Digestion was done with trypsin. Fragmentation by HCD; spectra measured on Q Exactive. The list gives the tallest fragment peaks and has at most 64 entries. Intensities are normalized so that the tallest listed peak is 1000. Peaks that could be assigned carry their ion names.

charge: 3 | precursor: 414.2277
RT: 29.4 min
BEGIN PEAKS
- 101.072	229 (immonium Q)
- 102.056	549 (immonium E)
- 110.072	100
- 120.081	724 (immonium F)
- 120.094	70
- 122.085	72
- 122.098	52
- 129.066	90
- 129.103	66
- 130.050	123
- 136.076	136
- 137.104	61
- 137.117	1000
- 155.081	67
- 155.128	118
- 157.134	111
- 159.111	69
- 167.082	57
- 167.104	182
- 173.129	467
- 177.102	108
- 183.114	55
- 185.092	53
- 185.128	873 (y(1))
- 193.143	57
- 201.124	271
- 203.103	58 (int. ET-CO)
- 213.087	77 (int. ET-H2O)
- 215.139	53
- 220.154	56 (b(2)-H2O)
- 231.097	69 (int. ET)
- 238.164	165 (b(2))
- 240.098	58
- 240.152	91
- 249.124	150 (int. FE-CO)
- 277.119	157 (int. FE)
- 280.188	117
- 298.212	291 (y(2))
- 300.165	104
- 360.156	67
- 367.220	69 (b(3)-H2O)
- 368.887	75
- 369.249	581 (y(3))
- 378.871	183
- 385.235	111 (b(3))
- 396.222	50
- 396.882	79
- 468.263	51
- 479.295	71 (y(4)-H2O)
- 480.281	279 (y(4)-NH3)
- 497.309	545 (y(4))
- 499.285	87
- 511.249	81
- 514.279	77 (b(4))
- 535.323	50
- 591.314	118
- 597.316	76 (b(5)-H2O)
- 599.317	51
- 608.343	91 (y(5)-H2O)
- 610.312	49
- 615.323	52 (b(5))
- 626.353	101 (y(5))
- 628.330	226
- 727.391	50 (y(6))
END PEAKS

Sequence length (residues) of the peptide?
It contains 10 residues.

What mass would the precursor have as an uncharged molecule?
1239.661 Da, from (m/z − 1.00728) × 3.

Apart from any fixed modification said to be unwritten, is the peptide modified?
Yes. Modification entry: a heavy SILAC label on K2 and a heavy SILAC label on R10.

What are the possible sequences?
TK(+8.01)FETEQALR(+10.01)
How sure: 99%

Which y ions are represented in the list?
y1, y2, y3, y4, y5 and y6.

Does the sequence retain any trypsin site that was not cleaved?
Zero missed sites.